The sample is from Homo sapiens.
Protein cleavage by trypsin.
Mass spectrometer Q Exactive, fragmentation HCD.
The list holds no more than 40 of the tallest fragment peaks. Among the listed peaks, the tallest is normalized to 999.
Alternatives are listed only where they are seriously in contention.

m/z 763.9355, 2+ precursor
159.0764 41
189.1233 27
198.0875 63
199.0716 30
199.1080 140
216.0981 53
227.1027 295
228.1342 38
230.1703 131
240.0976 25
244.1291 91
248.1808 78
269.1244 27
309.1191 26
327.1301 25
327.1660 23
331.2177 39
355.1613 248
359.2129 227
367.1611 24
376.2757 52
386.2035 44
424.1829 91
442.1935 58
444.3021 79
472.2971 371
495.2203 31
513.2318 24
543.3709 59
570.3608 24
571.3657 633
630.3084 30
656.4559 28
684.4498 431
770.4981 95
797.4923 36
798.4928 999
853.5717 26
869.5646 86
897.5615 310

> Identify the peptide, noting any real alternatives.
(tmt)-EIVINVPEQSAV [confident]

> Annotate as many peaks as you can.
ion	m/z
int(SA)	159.0764
y2	189.1233
int(QS-18)	198.0875
int(PE-28)	199.1080
int(QS)	216.0981
int(PE)	227.1027
int(IN)	228.1342
tag ion	230.1703
a1	331.2177
int(PEQ)	355.1613
b1	359.2129
y4-18	386.2035
int(PEQS)	442.1935
a2	444.3021
b2	472.2971
int(PEQSA)	513.2318
a3	543.3709
b3	571.3657
y6	630.3084
a4	656.4559
b4	684.4498
a5	770.4981
b5	798.4928
a6	869.5646
b6	897.5615

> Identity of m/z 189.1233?
Peak at m/z 189.1233, assigned y2: the last 2 residues (AV), charge 1+.

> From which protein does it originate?
Stomatin-like protein 2, mitochondrial (STOML2, Q9UJZ1), residues 81 to 92.

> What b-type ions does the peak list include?
b1, b2, b3, b4, b5 and b6.